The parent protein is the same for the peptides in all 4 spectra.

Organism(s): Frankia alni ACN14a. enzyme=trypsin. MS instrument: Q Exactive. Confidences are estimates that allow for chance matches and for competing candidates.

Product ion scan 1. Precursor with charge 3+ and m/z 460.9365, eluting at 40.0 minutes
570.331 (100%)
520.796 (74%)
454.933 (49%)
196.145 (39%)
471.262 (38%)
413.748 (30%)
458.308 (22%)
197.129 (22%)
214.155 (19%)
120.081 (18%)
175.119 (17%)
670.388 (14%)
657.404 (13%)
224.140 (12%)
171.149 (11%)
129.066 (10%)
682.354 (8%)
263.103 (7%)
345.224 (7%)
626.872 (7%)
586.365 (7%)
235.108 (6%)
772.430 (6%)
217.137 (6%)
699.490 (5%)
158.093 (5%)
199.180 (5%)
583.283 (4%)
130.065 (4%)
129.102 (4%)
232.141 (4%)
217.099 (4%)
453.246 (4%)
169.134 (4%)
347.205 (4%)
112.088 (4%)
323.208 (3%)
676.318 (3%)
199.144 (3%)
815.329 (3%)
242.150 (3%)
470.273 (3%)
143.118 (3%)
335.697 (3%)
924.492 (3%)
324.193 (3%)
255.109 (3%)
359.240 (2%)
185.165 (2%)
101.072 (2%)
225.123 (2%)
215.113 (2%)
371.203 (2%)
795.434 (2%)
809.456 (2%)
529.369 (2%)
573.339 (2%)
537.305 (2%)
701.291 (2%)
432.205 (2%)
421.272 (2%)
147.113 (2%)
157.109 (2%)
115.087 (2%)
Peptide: QIVVDRPDLLGR [almost certain]
Fragment matches:
- 101.072: a1+
- 112.088: Imm-R-NH3
- 157.109: y1-H2O+
- 158.093: y1-NH3+
- 171.149: internal VV-CO
- 175.119: y1+
- 199.144: internal VV
- 214.155: a2+
- 215.113: y2-NH3+
- 224.140: b2-H2O+
- 225.123: b2-NH3+
- 232.141: y2+
- 242.150: b2+
- 323.208: b3-H2O+
- 324.193: b3-NH3+
- 335.697: y6++
- 345.224: y3+
- 347.205: b6-H2O++
- 371.203: internal VDR
- 413.748: y7++
- 453.246: b8-H2O++
- 454.933: precursor-H2O+++
- 458.308: y4+
- 470.273: internal VVDR
- 471.262: y8++
- 520.796: y9++
- 537.305: b5-H2O+
- 570.331: y10++
- 573.339: y5+
- 626.872: y11++
- 670.388: y6+
- 809.456: y7-NH3+
- 924.492: y8-NH3+

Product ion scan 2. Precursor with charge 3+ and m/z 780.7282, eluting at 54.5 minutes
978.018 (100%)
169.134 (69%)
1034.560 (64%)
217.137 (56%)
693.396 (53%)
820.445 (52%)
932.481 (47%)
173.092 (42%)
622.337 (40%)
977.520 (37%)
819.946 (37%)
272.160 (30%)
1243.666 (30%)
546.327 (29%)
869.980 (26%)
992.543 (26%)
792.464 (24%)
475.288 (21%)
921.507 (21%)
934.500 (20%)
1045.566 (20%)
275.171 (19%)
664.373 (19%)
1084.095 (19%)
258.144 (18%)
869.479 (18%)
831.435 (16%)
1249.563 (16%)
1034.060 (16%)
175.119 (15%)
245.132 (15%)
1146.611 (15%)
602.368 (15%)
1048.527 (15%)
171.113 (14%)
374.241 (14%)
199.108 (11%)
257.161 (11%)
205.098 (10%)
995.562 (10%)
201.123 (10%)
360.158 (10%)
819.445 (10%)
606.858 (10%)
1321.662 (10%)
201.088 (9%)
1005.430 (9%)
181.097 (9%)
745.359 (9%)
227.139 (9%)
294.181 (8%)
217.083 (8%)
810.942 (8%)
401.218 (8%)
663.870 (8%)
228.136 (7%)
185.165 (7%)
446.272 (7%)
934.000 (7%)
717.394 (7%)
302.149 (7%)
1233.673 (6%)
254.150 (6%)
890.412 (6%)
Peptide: LMDTETLSKDDVAEVFATVQK [almost certain]
Fragment matches:
- 217.137: a2+
- 245.132: b2+
- 254.150: internal ATV-H2O
- 257.161: y2-H2O+
- 258.144: y2-NH3+
- 272.160: internal ATV
- 275.171: y2+
- 360.158: b3+
- 374.241: y3+
- 475.288: y4+
- 546.327: y5+
- 693.396: y6+
- 792.464: y7+
- 921.507: y8+
- 992.543: y9+
- 1048.527: y19++
- 1249.563: b11+
- 1321.662: y12+

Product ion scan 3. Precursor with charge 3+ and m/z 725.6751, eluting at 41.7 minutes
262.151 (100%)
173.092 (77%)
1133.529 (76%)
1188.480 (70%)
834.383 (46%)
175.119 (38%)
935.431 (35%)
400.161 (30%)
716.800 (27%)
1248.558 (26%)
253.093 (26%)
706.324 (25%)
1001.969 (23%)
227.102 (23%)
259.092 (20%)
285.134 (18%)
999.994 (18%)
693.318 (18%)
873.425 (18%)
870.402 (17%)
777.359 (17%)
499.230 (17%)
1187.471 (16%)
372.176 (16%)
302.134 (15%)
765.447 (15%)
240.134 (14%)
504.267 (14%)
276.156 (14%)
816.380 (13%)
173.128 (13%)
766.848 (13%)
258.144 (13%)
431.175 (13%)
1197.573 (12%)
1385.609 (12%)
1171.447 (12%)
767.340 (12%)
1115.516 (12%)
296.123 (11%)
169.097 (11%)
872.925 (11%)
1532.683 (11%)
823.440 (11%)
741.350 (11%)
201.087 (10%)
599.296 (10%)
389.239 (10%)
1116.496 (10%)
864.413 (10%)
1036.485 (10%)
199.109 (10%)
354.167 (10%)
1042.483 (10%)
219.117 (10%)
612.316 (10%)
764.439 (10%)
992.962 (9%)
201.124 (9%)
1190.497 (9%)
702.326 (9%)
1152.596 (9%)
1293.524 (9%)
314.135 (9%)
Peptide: TAEELVFHDPTTGASDDIEK [almost certain]
Fragment matches:
- 173.092: b2+
- 199.109: internal PT
- 201.087: internal AE
- 253.093: internal HD
- 258.144: y2-H2O+
- 259.092: internal EE
- 276.156: y2+
- 285.134: internal FH
- 296.123: internal DPT-H2O
- 302.134: b3+
- 314.135: internal DPT
- 354.167: internal EEL-H2O
- 372.176: internal EEL
- 389.239: y3+
- 400.161: internal FHD
- 431.175: b4+
- 499.230: internal VFHD
- 504.267: y4+
- 693.318: y13++
- 706.324: y6+
- 766.848: y14++
- 777.359: y7+
- 816.380: y15++
- 834.383: y8+
- 864.413: y16-NH3++
- 872.925: y16++
- 873.425: y16++ isotope
- 935.431: y9+
- 992.962: y18-H2O++
- 1001.969: y18++
- 1036.485: y10+
- 1042.483: b9+
- 1115.516: y11-H2O+
- 1116.496: y11-NH3+
- 1133.529: y11+
- 1248.558: y12+
- 1385.609: y13+
- 1532.683: y14+

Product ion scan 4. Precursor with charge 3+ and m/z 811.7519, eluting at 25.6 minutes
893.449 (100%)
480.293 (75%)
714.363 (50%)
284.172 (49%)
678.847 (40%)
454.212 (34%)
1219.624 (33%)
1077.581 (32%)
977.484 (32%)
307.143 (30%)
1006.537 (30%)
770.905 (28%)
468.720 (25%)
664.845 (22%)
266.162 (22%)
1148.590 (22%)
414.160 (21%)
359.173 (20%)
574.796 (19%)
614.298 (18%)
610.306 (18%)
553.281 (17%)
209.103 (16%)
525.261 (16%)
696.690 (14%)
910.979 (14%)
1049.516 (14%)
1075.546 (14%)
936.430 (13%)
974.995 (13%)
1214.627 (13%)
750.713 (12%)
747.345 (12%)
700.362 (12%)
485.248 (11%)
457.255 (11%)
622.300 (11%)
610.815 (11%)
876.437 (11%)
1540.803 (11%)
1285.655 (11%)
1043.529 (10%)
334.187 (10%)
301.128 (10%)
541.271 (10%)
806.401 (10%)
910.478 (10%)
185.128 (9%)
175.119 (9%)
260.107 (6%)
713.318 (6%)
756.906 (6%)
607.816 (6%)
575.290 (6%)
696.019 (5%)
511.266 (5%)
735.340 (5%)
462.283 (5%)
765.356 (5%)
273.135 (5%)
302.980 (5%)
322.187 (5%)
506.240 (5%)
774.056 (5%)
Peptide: IAYHEGGHALVAHALPNSDPVHK [almost certain]
Fragment matches:
- 185.128: b2+
- 209.103: internal HA
- 266.162: y2-H2O+
- 273.135: internal YH-CO
- 284.172: y2+
- 301.128: internal YH
- 322.187: internal HAL
- 334.187: internal PVH
- 414.160: internal PNSD
- 457.255: a4+
- 462.283: y4-H2O+
- 468.720: b9++
- 480.293: y4+
- 485.248: b4+
- 525.261: b10++
- 574.796: b11++
- 607.816: y11++
- 610.306: b12++
- 614.298: b5+
- 678.847: b13++
- 696.019: y20+++
- 714.363: b14++
- 770.905: b15++
- 774.056: y22+++
- 876.437: b17++
- 893.449: y8+
- 910.478: y18++
- 910.979: b18-H2O++
- 936.430: b9+
- 974.995: y19++
- 977.484: b19++
- 1006.537: y9+
- 1043.529: y20++
- 1049.516: b10+
- 1075.546: b21++
- 1077.581: y10+
- 1148.590: b11+
- 1214.627: y11+
- 1219.624: b12+
- 1285.655: y12+
- 1540.803: b15+

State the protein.
ATP-dependent zinc metalloprotease FtsH (ftsH, Q0RBH5).

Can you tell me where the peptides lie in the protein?
QIVVDRPDLLGR (322-333), IAYHEGGHALVAHALPNSDPVHK (417-439), TAEELVFHDPTTGASDDIEK (480-499), LMDTETLSKDDVAEVFATVQK (582-602).

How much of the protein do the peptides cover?
76 of its 739 residues (10%).